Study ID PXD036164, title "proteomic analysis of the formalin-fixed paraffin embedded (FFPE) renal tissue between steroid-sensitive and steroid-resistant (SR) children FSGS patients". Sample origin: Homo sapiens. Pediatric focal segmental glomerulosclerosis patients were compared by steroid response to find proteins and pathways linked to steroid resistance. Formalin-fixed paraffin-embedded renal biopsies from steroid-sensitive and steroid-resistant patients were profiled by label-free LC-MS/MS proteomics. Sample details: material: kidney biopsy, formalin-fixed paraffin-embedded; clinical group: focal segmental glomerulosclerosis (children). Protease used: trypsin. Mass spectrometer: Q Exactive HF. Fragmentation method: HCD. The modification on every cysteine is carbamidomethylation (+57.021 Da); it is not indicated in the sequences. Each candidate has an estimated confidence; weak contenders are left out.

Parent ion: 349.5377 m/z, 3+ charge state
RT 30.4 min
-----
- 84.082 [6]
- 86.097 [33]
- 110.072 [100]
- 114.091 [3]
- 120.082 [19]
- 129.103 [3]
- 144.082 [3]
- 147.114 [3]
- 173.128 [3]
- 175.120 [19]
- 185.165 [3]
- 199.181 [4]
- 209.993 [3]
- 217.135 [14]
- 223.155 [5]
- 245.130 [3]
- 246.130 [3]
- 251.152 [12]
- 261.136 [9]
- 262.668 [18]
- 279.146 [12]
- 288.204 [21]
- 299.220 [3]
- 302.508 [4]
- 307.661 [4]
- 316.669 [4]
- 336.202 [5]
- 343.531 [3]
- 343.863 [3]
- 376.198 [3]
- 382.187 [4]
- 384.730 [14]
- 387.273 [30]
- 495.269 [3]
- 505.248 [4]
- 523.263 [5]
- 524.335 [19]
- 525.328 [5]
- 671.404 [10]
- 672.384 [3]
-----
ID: [Formyl]-LHPFHVIR
Match confidence: fairly confident
Molecular formula: C50H75N15O10
Mass error: +8.7 ppm
Intensity explained: 87%
Backbone bonds with an ion: 7 of 7
Neutral mass: 1045.591 Da
Residues the ladder does not order: none
Fragment annotation: 175.120 = y1, 288.204 = y2, 387.273 = y3, 524.335 = y4, 262.668 = y4++, 671.404 = y5, 336.202 = y5++, 384.730 = y6++, 302.508 = y7+++, 279.146 = b2, 376.198 = b3, 523.263 = b4, 261.136 = b2-H2O, 505.248 = b4-H2O, 114.091 = a1, 251.152 = a2, 495.269 = a4, 343.531 = parent-H2O+++, 343.863 = parent-NH3+++, 217.135 = internal-PF-CO, 245.130 = internal-PF, 382.187 = internal-HPF, 86.097 = L/I immonium, 110.072 = H immonium, 120.082 = F immonium